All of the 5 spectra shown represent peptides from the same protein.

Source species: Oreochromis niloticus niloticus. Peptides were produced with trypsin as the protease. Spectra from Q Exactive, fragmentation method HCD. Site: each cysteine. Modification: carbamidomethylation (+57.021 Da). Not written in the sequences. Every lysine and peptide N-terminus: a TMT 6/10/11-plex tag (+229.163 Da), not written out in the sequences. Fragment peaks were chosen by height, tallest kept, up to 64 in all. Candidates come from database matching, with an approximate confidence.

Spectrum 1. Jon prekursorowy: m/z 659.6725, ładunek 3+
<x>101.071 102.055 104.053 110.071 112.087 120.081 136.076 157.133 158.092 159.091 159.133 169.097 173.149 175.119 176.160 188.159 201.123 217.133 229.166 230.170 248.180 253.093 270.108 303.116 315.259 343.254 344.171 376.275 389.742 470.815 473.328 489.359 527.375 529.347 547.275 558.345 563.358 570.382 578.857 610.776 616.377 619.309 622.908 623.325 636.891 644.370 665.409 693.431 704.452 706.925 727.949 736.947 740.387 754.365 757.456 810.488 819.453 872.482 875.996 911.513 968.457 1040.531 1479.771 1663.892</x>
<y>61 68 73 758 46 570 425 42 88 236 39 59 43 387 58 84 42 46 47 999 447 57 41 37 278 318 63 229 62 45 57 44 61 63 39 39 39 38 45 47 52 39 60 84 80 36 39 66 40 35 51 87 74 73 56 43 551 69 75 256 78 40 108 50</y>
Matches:
1. YTEMVDHDLDQLLR (secure, 99%)
Fragment assignments:
mz,ion
230.170,tag ion
110.071,imm H
136.076,imm Y
175.119,y1
158.092,y1-17
623.325,b3
968.457,b6
754.365,b4
104.053,imm M
872.482,y7
102.055,imm E
529.347,y4
101.071,imm Q
757.456,y6
610.776,b8(2+)
112.087,imm R-17
644.370,y5

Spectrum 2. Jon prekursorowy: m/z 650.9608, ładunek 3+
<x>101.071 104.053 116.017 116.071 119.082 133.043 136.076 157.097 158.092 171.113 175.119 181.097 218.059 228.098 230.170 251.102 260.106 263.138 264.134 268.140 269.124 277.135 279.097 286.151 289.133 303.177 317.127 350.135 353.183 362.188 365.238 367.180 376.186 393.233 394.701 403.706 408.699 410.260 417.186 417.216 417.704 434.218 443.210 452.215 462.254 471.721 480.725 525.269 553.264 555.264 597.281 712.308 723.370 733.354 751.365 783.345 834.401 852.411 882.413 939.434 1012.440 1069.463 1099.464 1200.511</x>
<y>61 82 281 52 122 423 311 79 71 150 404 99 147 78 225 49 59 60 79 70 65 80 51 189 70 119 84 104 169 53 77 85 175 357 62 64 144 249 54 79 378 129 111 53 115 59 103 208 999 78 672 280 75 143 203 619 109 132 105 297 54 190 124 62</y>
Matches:
1. YCPTTCGVADYMQR (secure, 99%)
Fragment assignments:
mz,ion
553.264,b2
597.281,y4
783.345,y6
133.043,imm C(cam)
175.119,y1
393.233,b1
136.076,imm Y
939.434,y8
712.308,y5
230.170,tag ion
525.269,a2
751.365,b4
1069.463,b7
286.151,y2-17
171.113,int(VA)
218.059,int(CG)
733.354,b4-18
852.411,b5
434.218,y3
1099.464,y9
303.177,y2
834.401,b5-18
882.413,y7
350.135,int(ADY)
317.127,int(CGV)
104.053,imm M
157.097,int(GV)
365.238,a1
723.370,a4
158.092,y1-17
1200.511,y10
101.071,imm Q
260.106,int(MQ)
1012.440,b6
279.097,int(DY)
251.102,int(DY-28)

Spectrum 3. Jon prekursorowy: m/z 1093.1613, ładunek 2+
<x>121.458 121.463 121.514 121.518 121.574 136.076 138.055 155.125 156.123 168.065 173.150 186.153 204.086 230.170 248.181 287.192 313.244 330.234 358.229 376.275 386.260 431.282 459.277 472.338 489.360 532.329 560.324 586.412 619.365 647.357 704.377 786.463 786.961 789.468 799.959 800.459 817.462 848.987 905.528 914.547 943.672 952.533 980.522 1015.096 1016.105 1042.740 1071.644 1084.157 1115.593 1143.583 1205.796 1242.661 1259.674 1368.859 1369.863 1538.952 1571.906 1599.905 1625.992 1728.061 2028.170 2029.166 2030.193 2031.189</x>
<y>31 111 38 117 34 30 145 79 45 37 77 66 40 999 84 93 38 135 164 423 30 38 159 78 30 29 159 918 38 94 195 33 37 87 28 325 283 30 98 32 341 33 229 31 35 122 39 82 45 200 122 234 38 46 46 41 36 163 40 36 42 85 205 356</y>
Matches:
1. GATTSGLYYVKPLK (secure, 99%)
Fragment assignments:
mz,ion
230.170,tag ion
586.412,y3
376.275,y1
943.672,y4
800.459,b11(2+)
817.462,b7
1242.661,b10
980.522,b8
1143.583,b9
704.377,b6
358.229,b2
1599.905,b11
459.277,b3
560.324,b4
330.234,a2
1042.740,y5
1205.796,y6
905.528,b13(2+)
647.357,b5
287.192,b1
789.468,a7
1084.157,parent-18(2+)
472.338,y2-17
1369.863,y7 13C
1368.859,y7
1115.593,a9
1538.952,y9
1625.992,y10
431.282,a3
619.365,a5
952.533,a8
914.547,y12(2+)
489.360,y2
136.076,imm Y
848.987,b12(2+)
532.329,a4

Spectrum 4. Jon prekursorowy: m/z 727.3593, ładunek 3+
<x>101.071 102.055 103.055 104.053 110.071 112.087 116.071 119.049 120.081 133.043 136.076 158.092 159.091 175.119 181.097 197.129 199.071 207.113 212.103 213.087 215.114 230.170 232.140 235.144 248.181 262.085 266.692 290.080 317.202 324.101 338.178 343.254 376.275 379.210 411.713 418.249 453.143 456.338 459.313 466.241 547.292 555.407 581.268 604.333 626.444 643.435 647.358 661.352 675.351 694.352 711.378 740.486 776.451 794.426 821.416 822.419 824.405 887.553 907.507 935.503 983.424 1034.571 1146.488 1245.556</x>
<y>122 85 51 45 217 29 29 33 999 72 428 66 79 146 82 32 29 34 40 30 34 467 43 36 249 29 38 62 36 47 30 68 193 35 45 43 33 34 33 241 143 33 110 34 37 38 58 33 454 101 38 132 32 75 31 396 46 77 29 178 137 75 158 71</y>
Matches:
1. STEQFLVYCEIDSFGR (secure, 99%)
Fragment assignments:
mz,ion
120.081,imm F
230.170,tag ion
675.351,b4
136.076,imm Y
822.419,b5
466.241,y4
935.503,b6
1146.488,y9
175.119,y1
547.292,b3
983.424,y8
101.071,imm Q
581.268,y5
694.352,y6
102.055,imm E
794.426,a5
1034.571,b7
133.043,imm C(cam)
1245.556,y10
158.092,y1-17
290.080,int(CE)
647.358,a4
324.101,int(YC)
232.140,y2
418.249,b2
317.202,b1
379.210,y3
215.114,y2-17
453.143,int(YCE)
907.507,a6
262.085,int(CE-28)
112.087,imm R-17

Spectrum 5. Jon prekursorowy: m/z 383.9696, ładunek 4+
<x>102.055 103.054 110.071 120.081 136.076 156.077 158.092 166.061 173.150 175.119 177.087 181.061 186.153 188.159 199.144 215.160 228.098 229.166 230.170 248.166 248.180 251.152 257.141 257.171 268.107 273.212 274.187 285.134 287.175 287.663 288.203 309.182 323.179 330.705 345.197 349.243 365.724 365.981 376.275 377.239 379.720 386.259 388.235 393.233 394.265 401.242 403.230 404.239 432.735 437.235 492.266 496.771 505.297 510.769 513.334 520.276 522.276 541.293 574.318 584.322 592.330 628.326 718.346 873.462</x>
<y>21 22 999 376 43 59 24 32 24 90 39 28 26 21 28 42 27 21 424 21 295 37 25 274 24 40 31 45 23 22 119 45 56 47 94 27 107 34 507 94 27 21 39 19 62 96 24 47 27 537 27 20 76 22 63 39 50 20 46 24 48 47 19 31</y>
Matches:
1. RDGSLDFHK (secure, 98%)
Fragment assignments:
mz,ion
110.071,imm H
437.235,b6(2+)
376.275,y1
230.170,tag ion
120.081,imm F
257.171,y2(2+)
513.334,y2
323.179,b4(2+)
330.705,y3(2+)
628.326,b4-17
285.134,int(FH)
251.152,b2(2+)
873.462,b6
379.720,b5(2+)
257.141,int(FH-28)
510.769,b7(2+)
541.293,b3-17

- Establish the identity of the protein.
  Fibrinogen gamma chain (FGG, I3JVB3).

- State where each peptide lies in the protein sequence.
  YCPTTCGVADYMQR (40-53), YTEMVDHDLDQLLR (54-67), GATTSGLYYVKPLK (180-193), STEQFLVYCEIDSFGR (194-209), RDGSLDFHK (218-226).

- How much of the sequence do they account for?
  The sequence coverage is 67 of 431 residues, equal to 16%.